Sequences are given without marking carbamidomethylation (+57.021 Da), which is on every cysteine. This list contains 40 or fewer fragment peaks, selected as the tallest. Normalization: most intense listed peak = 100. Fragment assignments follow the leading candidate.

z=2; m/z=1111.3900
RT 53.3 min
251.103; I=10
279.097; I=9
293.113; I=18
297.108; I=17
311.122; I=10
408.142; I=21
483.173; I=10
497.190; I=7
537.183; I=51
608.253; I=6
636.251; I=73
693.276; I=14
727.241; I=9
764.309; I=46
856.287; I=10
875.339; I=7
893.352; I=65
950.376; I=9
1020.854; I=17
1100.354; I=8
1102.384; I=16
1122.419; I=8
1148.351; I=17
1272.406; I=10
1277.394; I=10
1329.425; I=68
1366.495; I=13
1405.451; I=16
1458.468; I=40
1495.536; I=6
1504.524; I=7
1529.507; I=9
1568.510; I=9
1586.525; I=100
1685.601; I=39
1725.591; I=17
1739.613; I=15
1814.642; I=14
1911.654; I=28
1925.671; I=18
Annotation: y2+ = 297.108, y4+ = 483.173, y6+ = 727.241, y7+ = 856.287, y9+ = 1100.354, y11+ = 1272.406, y12+ = 1329.425, y13+ = 1458.468, y14+ = 1529.507, y15+ = 1586.525, y16+ = 1685.601, y17+ = 1814.642, b2+ = 279.097, b3+ = 408.142, b4+ = 537.183, b5+ = 636.251, b6+ = 693.276, b7+ = 764.309, b8+ = 893.352, b9+ = 950.376, b11+ = 1122.419, b13+ = 1366.495, b14+ = 1495.536, b16+ = 1739.613, b18+ = 1925.671, y15-H2O+ = 1568.510, b8-H2O+ = 875.339, a2+ = 251.103, a5+ = 608.253, p-H2O++ = 1102.384, internal YE = 293.113
Shortlist:
1. DYEEVGAEGGDDEEDEGEDY, probability 0.80
2. DYEEVGAEGGDDEDDEGEEY, probability 0.10

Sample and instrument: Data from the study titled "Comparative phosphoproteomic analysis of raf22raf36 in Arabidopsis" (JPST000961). Sample organism: Arabidopsis thaliana. The digest was prepared with trypsin. For these measurements the instrument was TripleTOF 5600.